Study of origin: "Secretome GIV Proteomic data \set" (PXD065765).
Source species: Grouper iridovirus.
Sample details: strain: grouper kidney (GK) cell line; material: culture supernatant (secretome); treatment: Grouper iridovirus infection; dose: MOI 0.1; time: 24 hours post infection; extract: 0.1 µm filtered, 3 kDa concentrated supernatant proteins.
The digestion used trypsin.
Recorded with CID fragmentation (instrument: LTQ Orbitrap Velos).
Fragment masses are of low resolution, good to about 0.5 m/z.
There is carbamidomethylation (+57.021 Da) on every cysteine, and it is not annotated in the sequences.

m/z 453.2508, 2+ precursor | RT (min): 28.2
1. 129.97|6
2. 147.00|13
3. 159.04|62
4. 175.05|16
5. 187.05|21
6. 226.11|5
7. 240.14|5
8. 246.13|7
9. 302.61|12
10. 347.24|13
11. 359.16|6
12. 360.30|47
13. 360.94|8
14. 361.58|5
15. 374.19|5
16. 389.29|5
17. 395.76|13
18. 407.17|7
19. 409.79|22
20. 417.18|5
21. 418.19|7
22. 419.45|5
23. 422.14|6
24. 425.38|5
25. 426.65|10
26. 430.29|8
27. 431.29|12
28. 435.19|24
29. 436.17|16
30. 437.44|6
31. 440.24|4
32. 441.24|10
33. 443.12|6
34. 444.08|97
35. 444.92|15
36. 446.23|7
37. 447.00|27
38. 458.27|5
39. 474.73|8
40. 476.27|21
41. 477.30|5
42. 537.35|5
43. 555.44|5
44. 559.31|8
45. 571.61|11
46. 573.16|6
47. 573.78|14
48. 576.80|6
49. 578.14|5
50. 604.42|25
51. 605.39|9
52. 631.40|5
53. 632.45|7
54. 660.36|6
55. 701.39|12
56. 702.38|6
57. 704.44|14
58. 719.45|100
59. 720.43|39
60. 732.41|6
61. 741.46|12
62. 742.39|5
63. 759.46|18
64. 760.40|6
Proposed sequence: SVDKETVK
Posterior probability: 99%
PTMs: none | Elemental formula: C38H68N10O15 | Precursor mass error: +0.5 ppm | Backbone bonds with an ion: 7 of 7 | Organism: Grouper iridovirus | Neutral mass: 904.487 Da | Termini: one end was not made by the enzyme | Residues the ladder does not order: none
Annotated peaks: y1 = 147.00 | a2 = 159.04 | b2 = 187.05 | y2 = 246.13 | y3 = 347.24 | y6++ = 360.30 | y7++ = 409.79 | b4 = 430.29 | precursor-H2O++ = 444.08 | y4-H2O = 458.27 | y4 = 476.27 | y4 isotope = 477.30 | b5 = 559.31 | y5 = 604.42 | y5 isotope = 605.39 | b6 = 660.36 | y6-H2O = 701.39 | y6 = 719.45 | y6 isotope = 720.43 | b7-H2O = 741.46 | b7 = 759.46 | b7 isotope = 760.40